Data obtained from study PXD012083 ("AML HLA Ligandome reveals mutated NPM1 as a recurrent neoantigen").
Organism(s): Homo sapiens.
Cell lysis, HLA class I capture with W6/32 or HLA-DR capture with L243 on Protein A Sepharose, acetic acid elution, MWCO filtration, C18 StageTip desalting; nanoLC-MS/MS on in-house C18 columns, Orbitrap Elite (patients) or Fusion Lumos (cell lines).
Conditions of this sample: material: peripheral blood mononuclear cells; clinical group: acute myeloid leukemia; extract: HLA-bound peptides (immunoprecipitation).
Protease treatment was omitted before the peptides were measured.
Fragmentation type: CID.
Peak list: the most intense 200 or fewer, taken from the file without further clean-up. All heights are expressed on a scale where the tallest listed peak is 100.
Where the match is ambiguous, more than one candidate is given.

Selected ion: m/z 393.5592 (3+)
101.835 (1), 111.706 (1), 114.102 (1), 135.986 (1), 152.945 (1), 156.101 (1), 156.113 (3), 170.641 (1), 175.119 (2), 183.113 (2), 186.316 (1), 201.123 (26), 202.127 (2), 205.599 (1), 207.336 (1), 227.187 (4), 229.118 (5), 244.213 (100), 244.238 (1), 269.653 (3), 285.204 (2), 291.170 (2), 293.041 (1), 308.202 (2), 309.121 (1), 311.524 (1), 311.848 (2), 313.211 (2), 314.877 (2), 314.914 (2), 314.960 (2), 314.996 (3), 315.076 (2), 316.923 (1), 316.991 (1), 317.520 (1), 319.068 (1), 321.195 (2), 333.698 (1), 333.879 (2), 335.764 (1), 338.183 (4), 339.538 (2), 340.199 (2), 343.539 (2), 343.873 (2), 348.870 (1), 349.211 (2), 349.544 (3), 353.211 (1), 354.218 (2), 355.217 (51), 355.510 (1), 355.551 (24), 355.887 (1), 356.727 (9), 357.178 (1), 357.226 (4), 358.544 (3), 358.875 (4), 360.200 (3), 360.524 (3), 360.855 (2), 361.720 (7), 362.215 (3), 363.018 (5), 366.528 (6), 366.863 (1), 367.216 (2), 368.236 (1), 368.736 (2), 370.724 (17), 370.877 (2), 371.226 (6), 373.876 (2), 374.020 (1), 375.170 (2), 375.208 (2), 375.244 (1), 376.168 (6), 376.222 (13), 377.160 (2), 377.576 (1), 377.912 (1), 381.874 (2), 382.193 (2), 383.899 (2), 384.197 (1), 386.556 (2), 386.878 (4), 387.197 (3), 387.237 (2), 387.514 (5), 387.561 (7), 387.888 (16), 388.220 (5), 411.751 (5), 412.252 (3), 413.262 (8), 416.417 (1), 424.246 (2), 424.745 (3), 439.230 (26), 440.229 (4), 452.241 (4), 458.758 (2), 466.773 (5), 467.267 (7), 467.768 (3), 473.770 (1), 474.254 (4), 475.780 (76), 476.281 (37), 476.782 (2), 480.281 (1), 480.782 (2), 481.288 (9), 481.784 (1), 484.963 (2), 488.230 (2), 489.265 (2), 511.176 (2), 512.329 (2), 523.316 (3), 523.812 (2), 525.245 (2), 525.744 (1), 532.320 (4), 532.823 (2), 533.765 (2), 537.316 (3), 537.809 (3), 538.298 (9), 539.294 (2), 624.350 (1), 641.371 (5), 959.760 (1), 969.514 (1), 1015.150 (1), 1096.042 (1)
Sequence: DIQRKVTYR (secure, 99%)
Calculated monoisotopic mass: 1177.6568 Da
Precursor mass error: -0.8 ppm
Share of listed intensity explained: 54%
Bond coverage: 8 of 8
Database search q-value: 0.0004
Observed mass: 1177.656 Da
Fragment matches: 175.119 (y1), 338.183 (y2), 439.230 (y3), 538.298 (y4), 269.653 (y4²⁺), 333.698 (y5²⁺), 411.751 (y6²⁺), 475.780 (y7²⁺), 317.520 (y7³⁺), 532.320 (y8²⁺), 355.217 (y8³⁺), 229.118 (b2), 357.178 (b3), 641.371 (b5), 370.724 (b6²⁺), 466.773 (y7-H2O²⁺), 467.267 (y7-NH3²⁺), 523.316 (y8-H2O²⁺), 624.350 (b5-NH3), 361.720 (b6-H2O²⁺), 362.215 (b6-NH3²⁺), 201.123 (a2), 387.888 (parent-NH3³⁺), 285.204 (internal RK), 413.262 (internal QRK), 512.329 (internal QRKV), 202.127 (a2 13C), 355.551 (y8³⁺ 13C), 355.887 (y8³⁺ 13C2), 371.226 (b6²⁺ 13C), 388.220 (parent-NH3³⁺ 13C), 412.252 (y6²⁺ 13C), 440.229 (y3 13C), 467.768 (y7-NH3²⁺ 13C), 476.281 (y7²⁺ 13C), 476.782 (y7²⁺ 13C2), 532.823 (y8²⁺ 13C)